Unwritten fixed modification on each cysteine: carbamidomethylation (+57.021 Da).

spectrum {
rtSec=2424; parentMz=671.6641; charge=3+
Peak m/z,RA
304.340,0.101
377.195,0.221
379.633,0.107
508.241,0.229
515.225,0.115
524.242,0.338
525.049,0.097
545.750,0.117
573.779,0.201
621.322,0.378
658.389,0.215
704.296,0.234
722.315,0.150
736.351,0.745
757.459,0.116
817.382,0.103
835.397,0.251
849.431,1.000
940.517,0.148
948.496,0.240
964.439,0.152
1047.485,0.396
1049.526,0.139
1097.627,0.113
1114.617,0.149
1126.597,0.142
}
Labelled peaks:
- 377.195: y3+
- 508.241: y4+
- 621.322: y5+
- 736.351: y6+
- 849.431: y7+
- 948.496: y8+
- 722.315: b7+
- 835.397: b8+
- 964.439: b9+
- 704.296: b7-H2O+
- 817.382: b8-H2O+
- 1047.485: b10-H2O+
- 524.242: b10-H2O++
- 573.779: b11-H2O++
Putative peptide: EHVDGPSLETVLDLMAMR
Conf.: confident, 99%
Molecular formula: C85H141N23O29S2 | Intensity explained: 75% | Organism: Myxococcus xanthus | Measured neutral mass: 2011.970 Da | Order not shown by the fragments: E1-S7, A16-R18

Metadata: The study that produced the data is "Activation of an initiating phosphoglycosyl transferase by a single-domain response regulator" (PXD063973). Sample organism: Myxococcus xanthus DK 1622. Experimental condition: strain: DK1622 background; material: cells. Peptides were produced with trypsin as the protease. How were the spectra acquired? On Orbitrap Exploris 480, using HCD.